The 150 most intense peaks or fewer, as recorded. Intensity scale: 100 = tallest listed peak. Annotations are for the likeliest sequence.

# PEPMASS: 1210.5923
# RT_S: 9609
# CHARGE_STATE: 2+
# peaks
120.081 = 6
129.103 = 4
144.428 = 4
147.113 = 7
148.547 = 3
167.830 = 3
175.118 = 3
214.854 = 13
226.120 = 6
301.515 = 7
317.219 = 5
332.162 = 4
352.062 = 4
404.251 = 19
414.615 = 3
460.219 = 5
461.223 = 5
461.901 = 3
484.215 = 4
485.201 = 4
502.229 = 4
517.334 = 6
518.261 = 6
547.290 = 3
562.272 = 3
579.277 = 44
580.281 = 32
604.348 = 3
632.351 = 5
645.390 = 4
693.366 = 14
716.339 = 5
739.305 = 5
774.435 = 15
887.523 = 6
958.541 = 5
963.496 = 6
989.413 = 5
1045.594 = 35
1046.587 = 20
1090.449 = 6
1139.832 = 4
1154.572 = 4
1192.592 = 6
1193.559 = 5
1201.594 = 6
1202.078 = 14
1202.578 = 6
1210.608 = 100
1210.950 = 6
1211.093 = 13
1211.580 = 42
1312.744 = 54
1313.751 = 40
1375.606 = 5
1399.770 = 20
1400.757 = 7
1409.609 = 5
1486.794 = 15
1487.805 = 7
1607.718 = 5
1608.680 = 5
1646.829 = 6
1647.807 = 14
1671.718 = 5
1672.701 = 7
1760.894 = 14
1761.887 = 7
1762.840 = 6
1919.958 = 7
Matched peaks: y13 at 1312.744, y13+i at 1313.751, y10 at 1045.594, y14 at 1399.770, y4 at 404.251, y15 at 1486.794, y7 at 774.435, p-NH3²⁺ at 1202.078, y17 at 1760.894, y15+i at 1487.805, y1 at 147.113, y17+i at 1761.887, y16 at 1646.829, y8 at 887.523, p-H2O²⁺ at 1201.594, p-NH3²⁺+i at 1202.578, y5 at 517.334, y3 at 317.219, b15 at 1375.606, y9 at 958.541, y6 at 645.390, b6 at 502.229, y1-H2O at 129.103, b6-NH3 at 485.201, b6-H2O at 484.215
Candidate peptides:
  SAAGNTGTNC[Carbamidomethyl]SSPAVSAIEQISGIK	high, 99%
Monoisotopic mass: 2419.1649 Da
Bond coverage: 15 of 24
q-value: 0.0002
Protein match: Putative Polycomb group protein ASXL2 (ASXL2, Q5ZM88)
Location: 773-797
Order taken from the database: S1-T6, G7-T8, P13-V15, G23-I24

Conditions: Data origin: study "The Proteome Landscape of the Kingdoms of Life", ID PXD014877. Recorded for this sample: organism: Gallus gallus; fraction: high-pH fraction 7. Cleaved with trypsin. The measurements used Q Exactive as the mass spectrometer and HCD for fragmentation.